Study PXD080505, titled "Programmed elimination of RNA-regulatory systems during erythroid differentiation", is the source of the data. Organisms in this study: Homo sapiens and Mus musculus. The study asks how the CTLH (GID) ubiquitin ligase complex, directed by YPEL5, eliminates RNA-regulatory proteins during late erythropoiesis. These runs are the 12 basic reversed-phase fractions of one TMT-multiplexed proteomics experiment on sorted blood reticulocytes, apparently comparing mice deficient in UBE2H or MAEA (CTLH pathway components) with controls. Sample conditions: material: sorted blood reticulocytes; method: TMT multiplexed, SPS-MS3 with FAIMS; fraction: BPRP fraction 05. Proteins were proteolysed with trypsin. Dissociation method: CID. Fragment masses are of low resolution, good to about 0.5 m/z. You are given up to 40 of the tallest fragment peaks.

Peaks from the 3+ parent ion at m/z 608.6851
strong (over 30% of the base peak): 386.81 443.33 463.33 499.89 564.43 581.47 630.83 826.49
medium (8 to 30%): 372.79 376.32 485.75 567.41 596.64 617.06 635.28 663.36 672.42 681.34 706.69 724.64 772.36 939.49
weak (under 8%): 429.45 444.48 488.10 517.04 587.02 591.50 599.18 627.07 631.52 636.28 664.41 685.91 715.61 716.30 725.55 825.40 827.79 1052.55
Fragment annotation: 376.32 y1; 463.33 y2; 564.43 y3; 663.36 y4; 826.49 y5; 939.49 y6; 1052.55 y7; 635.28 b4; 772.36 b5; 386.81 b5^2; 443.33 b6^2; 499.89 b7^2; 581.47 b8^2; 630.83 b9^2; 681.34 b10^2; 724.64 b11^2; 672.42 b10-18^2; 636.28 b4 iso1; 664.41 y4 iso1
Rank 1: (+229.16)-SGNFHLIYVTSK(+229.16) 99%
Formula: C79[13C]8H136N18[15N]2O22; Theoretical neutral mass: 1823.0347 Da; Protein's organism: Mus musculus; Precursor neutral mass: 1823.033 Da; Residues the ladder does not order: S1-F4